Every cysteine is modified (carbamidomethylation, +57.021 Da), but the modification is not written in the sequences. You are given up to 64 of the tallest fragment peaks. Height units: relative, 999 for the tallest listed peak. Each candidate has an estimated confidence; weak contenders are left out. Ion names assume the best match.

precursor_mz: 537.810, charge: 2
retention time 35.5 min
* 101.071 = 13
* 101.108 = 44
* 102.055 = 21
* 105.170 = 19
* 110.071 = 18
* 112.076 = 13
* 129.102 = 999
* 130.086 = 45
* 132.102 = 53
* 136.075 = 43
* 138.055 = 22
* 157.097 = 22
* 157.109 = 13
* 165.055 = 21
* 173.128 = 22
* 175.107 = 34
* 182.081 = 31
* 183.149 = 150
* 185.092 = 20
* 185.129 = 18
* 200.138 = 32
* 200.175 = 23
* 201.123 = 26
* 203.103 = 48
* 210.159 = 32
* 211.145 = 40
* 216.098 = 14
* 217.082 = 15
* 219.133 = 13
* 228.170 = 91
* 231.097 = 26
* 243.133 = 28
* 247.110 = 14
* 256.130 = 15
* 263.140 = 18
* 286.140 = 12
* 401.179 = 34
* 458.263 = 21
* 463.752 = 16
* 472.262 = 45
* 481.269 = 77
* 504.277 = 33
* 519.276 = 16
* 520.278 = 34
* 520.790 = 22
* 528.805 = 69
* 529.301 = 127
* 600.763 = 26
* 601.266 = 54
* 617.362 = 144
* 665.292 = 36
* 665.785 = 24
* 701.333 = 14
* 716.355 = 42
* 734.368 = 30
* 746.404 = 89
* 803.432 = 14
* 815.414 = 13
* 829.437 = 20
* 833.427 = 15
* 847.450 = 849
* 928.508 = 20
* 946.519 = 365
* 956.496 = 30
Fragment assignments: y1 +L 132.102 | y4 +RSE 504.277 | y5 +L 617.362 | y6 +E 746.404 | y7 +T 847.450 | y8 +V 946.519 | b2 +KV 228.170 | b4 +TE 458.263 | b8++ 472.262 | y2-H2O 243.133 | y7-H2O 829.437 | y8-H2O 928.508 | b2-H2O 210.159 | b2-NH3 211.145 | b8-NH3++ 463.752 | a1 101.108 | a2 200.175 | prec-H2O++ 528.805 | prec-NH3++ 529.301 | VT-CO internal 173.128 | VT internal 201.123 | TE-CO internal 203.103 | SE internal 217.082 | TE internal 231.097 | Imm-E 102.055
Putative peptide: KVTELRSEL, near certain
Intensity explained: 52%
Backbone bonds with an ion: 6 of 8
Source protein: Heterogeneous nuclear ribonucleoprotein U-like protein 2 (HNRNPUL2, Q1KMD3)
Position in protein: 7-15

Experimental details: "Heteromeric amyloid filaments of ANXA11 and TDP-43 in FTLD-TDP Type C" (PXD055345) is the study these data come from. Sample organism: Homo sapiens. Sample details: material: prefrontal cortex, sarkosyl-insoluble filament extract; clinical group: FTLD-TDP type C; extract: sarkosyl-insoluble, chymotrypsin digest; fraction: 1. Peptides were produced with chymotrypsin as the protease. Instrument and fragmentation method: Q Exactive Plus, HCD.